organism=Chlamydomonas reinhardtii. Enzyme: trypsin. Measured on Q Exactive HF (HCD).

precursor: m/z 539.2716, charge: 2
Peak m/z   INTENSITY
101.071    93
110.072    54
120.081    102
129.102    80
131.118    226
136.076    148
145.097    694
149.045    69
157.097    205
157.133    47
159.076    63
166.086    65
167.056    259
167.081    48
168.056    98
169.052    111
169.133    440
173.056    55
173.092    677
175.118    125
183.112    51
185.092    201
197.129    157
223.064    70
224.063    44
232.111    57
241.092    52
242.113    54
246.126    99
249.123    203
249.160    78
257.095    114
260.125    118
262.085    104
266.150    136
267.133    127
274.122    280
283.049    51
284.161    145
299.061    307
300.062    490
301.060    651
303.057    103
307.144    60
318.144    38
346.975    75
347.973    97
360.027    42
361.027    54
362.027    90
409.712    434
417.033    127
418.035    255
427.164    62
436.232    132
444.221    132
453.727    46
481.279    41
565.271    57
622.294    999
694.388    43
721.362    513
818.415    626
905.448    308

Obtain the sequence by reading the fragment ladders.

The precursor's neutral mass is 1076.529 Da, given m/z 539.2716 and charge 2+.

y ions: C-terminus first, starting mass water plus a proton (19.018):
y1 175.118: +156.100 = R
y3 436.232: +261.114 = a gap that may be F + N (this step gives no order)
y4 565.271: +129.039 = E
y5 622.294: +57.023 = G
y6 721.362: +99.068 = V
y7 818.415: +97.053 = P
y8 905.448: +87.033 = S
From: last y ion; to: whole peptide (MH+); difference: 172.09 = a gap that may be A + T (this step gives no order)

b ions read from the N-terminal end; the starting point is a proton (1.007):
b2 173.092: +172.085 = a gap that may be A + T (this step gives no order)
b3 260.125: +87.033 = S

What the steps support is (172.085 Da)SPVGE(261.114 Da)R; they leave the rest open.

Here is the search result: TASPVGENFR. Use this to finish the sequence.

172.085 Da is TA, whose residues add up to 172.085.
261.114 Da is NF, whose residues add up to 261.111.
Calculated mass 1076.525 Da; observed 1076.529 Da.

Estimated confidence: 0.99
Annotated peaks: 120.081 -> F immonium, 129.102 -> int VG-CO, 145.097 -> a2, 157.097 -> int VG, 159.076 -> int AS, 167.081 -> int SP-H2O, 169.133 -> int PV-CO, 173.092 -> b2, 175.118 -> y1, 185.092 -> int SP, 197.129 -> int PV, 242.113 -> b3-H2O, 260.125 -> b3, 266.150 -> int SPV-H2O, 284.161 -> int SPV, 409.712 -> y7^2, 436.232 -> y3, 444.221 -> y8-H2O^2, 565.271 -> y4, 622.294 -> y5, 721.362 -> y6, 818.415 -> y7, 905.448 -> y8